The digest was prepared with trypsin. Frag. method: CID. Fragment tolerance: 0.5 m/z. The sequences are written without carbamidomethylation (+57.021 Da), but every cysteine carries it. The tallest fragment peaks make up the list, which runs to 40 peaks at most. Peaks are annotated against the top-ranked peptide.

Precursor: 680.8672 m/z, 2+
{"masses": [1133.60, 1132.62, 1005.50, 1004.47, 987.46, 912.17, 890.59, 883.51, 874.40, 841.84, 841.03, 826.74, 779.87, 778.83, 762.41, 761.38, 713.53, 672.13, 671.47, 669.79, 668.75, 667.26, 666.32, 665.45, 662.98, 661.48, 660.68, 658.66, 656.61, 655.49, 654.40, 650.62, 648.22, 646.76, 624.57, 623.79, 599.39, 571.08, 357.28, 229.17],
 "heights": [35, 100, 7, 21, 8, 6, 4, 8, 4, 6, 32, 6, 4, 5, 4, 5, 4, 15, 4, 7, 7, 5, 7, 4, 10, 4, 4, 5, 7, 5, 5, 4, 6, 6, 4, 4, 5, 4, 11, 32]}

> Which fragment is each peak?
y2 (229.17), y3 (357.28), y5 (599.39), y6 (713.53), y8 (883.51), y10^2+ (571.08), b6 (648.22), b7 (762.41), b9 (1004.47), b10 (1132.62), b8-NH3 (874.40), b9-NH3 (987.46), precursor-H2O^2+ (672.13), b9 iso1 (1005.50), b10 iso1 (1133.60)

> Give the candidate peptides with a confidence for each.
#1 GYAWGLNELKPI, very strong

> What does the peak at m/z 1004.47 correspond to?
Ion: b9. m/z: 1004.47. Corresponds to the first 9 residues (GYAWGLNEL), charge 1+.

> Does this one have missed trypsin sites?
Missed cleavages: none.

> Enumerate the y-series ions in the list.
y2, y3, y5, y6, y8 and y10.